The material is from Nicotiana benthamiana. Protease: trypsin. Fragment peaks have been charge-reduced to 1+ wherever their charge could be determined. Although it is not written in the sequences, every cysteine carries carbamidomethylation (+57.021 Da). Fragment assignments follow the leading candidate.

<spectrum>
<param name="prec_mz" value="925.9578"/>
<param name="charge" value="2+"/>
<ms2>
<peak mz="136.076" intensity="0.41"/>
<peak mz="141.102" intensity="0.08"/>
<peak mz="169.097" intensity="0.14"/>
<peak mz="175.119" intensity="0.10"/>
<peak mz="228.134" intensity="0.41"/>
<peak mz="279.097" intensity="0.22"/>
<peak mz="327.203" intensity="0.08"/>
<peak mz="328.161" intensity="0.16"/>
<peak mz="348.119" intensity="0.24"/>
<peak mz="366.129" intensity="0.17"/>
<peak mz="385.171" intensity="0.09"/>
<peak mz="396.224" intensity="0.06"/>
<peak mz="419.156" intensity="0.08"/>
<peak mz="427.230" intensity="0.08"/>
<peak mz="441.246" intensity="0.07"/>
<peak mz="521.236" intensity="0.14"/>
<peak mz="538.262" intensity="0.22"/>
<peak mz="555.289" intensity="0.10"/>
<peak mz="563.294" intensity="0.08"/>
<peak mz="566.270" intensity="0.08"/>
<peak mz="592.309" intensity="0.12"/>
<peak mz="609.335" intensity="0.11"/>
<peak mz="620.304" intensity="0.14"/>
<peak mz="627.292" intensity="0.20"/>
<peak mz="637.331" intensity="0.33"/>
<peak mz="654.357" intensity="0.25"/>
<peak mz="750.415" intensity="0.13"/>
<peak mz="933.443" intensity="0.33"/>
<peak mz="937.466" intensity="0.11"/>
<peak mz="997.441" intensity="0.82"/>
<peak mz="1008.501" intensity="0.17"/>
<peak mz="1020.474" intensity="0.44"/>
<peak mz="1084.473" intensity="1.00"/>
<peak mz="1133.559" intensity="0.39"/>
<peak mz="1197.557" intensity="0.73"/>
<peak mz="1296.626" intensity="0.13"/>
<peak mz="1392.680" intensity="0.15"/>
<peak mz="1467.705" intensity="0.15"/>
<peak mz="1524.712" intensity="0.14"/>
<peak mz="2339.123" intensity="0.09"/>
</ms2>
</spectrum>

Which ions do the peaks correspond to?
175.119 = y(1) +R | 627.292 = y(5) | 997.441 = y(9) | 1084.473 = y(10) +S | 1197.557 = y(11) +I | 1296.626 = y(12) +V | 1524.712 = y(15) +GGN | 228.134 = b(2) +LN | 327.203 = b(3) +V | 441.246 = b(5) +GG | 555.289 = b(6) +N | 654.357 = b(7) +V | 563.294 = y(5)-64 | 933.443 = y(9)-64 | 1020.474 = y(10)-64 | 1133.559 = y(11)-64 | 538.262 = b(6)-17 | 637.331 = b(7)-17 | 750.415 = b(8)-17 | 328.161 = internal-NVGG

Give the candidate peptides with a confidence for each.
  LNVGGNVISPSADTGM[Oxidation]FR | secure